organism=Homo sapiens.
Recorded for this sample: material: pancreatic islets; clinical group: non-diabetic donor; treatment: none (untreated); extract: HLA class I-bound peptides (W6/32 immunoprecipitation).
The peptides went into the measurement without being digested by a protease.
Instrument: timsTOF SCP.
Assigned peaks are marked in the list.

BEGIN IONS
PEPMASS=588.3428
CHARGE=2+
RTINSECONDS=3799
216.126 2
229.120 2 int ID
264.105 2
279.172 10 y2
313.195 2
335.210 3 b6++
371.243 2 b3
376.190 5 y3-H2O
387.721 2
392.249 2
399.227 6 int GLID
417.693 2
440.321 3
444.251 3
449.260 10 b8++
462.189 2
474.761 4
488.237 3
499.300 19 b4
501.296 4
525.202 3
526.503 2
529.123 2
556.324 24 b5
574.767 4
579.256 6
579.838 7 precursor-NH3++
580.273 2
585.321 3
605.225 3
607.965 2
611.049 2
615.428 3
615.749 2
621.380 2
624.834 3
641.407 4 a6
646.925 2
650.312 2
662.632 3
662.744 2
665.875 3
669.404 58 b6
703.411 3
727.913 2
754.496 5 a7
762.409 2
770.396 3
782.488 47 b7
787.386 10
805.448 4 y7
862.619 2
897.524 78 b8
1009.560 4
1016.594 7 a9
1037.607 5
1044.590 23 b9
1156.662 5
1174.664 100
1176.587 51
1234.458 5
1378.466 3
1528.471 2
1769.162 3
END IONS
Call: RTIQGLIDFI
Assignment confidence: 99%
PTMs: none; Mass error: +0.0 ppm; Backbone bonds with an ion: 7 of 9; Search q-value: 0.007; From protein: Ubiquitin-like protein ATG12 (ATG12, O94817); Observed mass: 1174.671 Da